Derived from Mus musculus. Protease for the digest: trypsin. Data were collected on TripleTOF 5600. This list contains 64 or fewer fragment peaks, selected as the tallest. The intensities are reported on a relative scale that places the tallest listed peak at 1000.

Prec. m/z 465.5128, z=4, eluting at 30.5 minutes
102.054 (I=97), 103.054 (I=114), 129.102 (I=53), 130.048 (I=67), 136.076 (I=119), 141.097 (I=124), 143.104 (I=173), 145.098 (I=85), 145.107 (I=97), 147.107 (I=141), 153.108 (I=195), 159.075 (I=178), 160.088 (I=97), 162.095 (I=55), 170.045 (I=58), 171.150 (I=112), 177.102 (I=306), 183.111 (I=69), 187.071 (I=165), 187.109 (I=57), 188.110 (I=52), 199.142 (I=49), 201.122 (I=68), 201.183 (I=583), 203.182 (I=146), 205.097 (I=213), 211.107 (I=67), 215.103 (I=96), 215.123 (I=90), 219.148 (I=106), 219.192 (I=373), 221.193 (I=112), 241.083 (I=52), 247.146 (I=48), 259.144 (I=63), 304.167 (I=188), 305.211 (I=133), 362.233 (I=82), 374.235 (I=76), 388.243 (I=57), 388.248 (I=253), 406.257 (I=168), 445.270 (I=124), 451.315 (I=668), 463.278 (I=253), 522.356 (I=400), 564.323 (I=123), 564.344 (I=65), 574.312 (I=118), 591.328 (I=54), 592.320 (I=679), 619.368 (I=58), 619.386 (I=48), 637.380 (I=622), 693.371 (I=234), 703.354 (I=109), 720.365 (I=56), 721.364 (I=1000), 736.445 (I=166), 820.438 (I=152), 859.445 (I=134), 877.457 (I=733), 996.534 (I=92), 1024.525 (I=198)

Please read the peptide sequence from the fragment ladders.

Since the precursor at m/z 465.5128 has charge 4+, its neutral mass is 1858.022 Da.

The y ions, taken from the C-terminus, build up from water plus a proton (19.018):
y1 451.315: +432.297 = K(+304.21)
y2 522.356: +71.041 = A
y3 637.380: +115.024 = D
y4 736.445: +99.065 = V
Gap from the last y ion to MH+: 1122.58 = a gap, not read here

b series (read from the N-terminus; start 1.007, a proton):
b1 406.257: +405.250 = T with the terminal +304.21
b2 463.278: +57.021 = G
b3 592.320: +129.042 = E
b4 721.364: +129.044 = E
b5 820.438: +99.074 = V
b6 877.457: +57.019 = G
b7 1024.525: +147.068 = F

Joining the ladders at b 1024.525 and y 736.445: 99.07 = V

[iTRAQ8plex]-TGEEVGFVVDAK[iTRAQ8plex] matches; calculated mass 1858.030 Da.

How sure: very strong
Fragment ions: 451.315 = y(1); 522.356 = y(2); 637.380 = y(3); 736.445 = y(4); 406.257 = b(1); 463.278 = b(2); 592.320 = b(3); 721.364 = b(4); 820.438 = b(5); 877.457 = b(6); 1024.525 = b(7); 619.368 = y(3)-H2O; 445.270 = b(2)-H2O; 574.312 = b(3)-H2O; 703.354 = b(4)-H2O; 859.445 = b(6)-H2O; 564.323 = a(3); 693.371 = a(4); 159.075 = internal GE-CO; 171.150 = internal VV-CO; 177.102 = internal GF-CO; 187.071 = internal GE; 187.109 = internal VD-CO; 199.142 = internal VV; 205.097 = internal GF; 215.103 = internal VD; 304.167 = internal VGF; 102.054 = imm. E; 305.211 = cleaved tag